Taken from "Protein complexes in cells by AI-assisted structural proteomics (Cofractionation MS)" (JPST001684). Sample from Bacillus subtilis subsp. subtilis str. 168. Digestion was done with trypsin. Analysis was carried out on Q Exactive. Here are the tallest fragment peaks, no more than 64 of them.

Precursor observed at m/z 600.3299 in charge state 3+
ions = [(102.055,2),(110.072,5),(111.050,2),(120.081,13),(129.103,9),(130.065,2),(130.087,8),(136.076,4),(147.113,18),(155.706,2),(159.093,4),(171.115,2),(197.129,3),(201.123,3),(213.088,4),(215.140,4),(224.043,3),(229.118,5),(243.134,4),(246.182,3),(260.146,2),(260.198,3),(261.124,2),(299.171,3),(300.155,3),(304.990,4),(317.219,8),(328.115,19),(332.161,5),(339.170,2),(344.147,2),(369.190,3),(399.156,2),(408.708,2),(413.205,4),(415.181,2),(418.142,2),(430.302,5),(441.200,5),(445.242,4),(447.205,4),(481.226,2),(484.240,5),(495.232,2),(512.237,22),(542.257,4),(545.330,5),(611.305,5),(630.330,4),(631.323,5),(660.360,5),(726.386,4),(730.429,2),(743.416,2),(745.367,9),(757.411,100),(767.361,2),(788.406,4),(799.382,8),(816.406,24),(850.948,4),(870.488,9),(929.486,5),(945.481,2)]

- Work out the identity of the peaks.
  147.11 [y1 +K] | 246.18 [y2 +V] | 317.22 [y3 +A] | 430.30 [y4 +I] | 545.33 [y5 +D] | 660.36 [y6 +D] | 757.41 [y7 +P] | 870.49 [y8 +L] | 447.21 [b3 +WPY] | 631.32 [b5 +AL] | 745.37 [b6 +N] | 816.41 [b7 +A] | 929.49 [b8 +L] | 129.10 [y1-H2O] | 130.09 [y1-NH3] | 799.38 [b7-NH3] | 788.41 [a7] | 171.12 [internal AV] | 201.12 [internal DI-CO] | 213.09 [internal PD] | 229.12 [internal DI] | 261.12 [internal PY] | 299.17 [internal ALN] | 300.16 [internal DIA] | 328.12 [internal PDD] | 332.16 [internal PYA] | 344.15 [internal DDI] | 415.18 [internal DDIA] | 441.20 [internal LPDD] | 445.24 [internal PYAL] | 512.24 [internal PDDIA] | 611.31 [internal PDDIAV] | 136.08 [imm. Y] | 159.09 [imm. W]

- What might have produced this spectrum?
    WPYALNALLPDDIAVK - 99%

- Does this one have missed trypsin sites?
  No missed sites.

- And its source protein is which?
  tRNA pseudouridine synthase A (truA, P70973), residues 76 to 91.

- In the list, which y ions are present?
  y1, y2, y3, y4, y5, y6, y7 and y8.